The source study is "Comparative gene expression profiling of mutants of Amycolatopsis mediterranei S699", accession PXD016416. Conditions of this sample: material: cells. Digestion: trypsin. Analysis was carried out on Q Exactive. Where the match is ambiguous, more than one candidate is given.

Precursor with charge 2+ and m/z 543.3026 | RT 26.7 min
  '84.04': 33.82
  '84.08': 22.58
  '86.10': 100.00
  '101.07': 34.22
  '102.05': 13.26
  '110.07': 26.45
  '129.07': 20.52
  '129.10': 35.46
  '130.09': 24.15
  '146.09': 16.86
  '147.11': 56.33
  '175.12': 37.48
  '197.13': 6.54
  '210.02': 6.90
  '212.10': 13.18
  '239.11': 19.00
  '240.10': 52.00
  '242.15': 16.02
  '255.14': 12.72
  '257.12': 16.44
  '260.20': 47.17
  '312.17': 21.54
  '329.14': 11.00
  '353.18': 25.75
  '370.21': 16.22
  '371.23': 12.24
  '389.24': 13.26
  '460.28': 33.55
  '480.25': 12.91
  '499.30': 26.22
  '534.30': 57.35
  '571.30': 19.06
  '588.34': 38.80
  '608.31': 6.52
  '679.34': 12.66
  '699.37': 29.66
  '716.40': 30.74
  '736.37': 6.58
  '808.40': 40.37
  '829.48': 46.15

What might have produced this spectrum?
QQLQQAEIK, 99%

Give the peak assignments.
84.04 imm. E-H2O; 84.08 imm. K-NH3; 86.10 imm. L/I; 101.07 a1; 102.05 imm. E; 129.10 y1-H2O; 130.09 y1-NH3; 147.11 y1; 239.11 b2-H2O; 240.10 b2-NH3; 242.15 internal QL; 257.12 b2; 260.20 y2; 329.14 internal QAE; 353.18 b3-NH3; 370.21 b3; 371.23 y3-H2O; 389.24 y3; 460.28 y4; 480.25 b4-H2O; 534.30 precursor-H2O²⁺; 571.30 y5-NH3; 588.34 y5; 608.31 b5-H2O; 679.34 b6-H2O; 699.37 y6-NH3; 716.40 y6; 808.40 b7-H2O; 829.48 y7